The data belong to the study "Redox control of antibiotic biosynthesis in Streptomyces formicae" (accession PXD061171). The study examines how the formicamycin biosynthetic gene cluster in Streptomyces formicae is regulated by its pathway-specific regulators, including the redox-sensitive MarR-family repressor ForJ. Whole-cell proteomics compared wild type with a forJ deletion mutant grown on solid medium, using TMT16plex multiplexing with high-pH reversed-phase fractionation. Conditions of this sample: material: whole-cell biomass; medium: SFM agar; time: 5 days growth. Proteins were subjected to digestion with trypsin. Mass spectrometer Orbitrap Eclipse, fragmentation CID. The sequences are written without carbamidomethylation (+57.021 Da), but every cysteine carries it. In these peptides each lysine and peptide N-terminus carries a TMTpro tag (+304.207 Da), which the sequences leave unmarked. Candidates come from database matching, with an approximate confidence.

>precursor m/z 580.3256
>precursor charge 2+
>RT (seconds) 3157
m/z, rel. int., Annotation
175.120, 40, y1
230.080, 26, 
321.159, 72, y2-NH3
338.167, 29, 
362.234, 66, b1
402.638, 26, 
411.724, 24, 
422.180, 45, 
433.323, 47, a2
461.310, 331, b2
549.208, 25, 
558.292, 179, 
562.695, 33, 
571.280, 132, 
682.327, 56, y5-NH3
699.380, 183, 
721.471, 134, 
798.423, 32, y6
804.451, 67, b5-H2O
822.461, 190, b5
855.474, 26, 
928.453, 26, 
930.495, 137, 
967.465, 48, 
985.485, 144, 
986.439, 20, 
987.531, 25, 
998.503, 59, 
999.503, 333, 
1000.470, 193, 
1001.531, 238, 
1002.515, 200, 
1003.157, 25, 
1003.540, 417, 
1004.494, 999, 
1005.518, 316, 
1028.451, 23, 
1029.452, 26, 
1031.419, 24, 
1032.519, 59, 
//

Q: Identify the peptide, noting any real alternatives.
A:
1. GVPYTYR (prob. 99%)